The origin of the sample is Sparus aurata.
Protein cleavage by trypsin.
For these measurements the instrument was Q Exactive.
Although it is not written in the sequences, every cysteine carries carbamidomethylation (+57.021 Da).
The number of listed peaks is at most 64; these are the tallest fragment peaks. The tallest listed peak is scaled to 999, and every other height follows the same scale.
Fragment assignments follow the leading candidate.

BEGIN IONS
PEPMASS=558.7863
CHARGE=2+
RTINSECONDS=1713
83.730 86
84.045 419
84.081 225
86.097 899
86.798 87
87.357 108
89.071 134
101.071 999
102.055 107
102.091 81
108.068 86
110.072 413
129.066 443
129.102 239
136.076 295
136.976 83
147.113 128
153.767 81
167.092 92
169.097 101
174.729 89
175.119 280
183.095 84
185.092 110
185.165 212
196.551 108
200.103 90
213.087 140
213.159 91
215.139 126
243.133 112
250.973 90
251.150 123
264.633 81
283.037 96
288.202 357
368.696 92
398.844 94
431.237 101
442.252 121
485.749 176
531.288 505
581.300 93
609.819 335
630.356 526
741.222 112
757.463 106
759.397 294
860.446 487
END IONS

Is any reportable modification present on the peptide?
None to report.

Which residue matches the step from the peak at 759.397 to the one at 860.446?
It works out to 101.049, which fits threonine (T) (residue mass 101.048).

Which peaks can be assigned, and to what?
{"175.119": "y1", "288.202": "y2", "531.288": "y4", "630.356": "y5", "759.397": "y6", "860.446": "y7", "129.066": "b2", "485.749": "y8-H2O(2+)", "101.071": "a2", "200.103": "internal AQ", "215.139": "internal EL-CO", "243.133": "internal EL", "84.045": "immonium E-H2O", "86.097": "immonium L/I", "102.055": "immonium E"}

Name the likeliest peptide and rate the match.
GAQTEVNELR (prob. 99%)

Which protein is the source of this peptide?
Keratin 18a, tandem duplicate 1 (LOC115585319, A0A671U6B7), residues 292 to 301.

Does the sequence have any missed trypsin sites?
No site was missed.

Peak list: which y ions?
y1, y2, y4, y5, y6 and y7.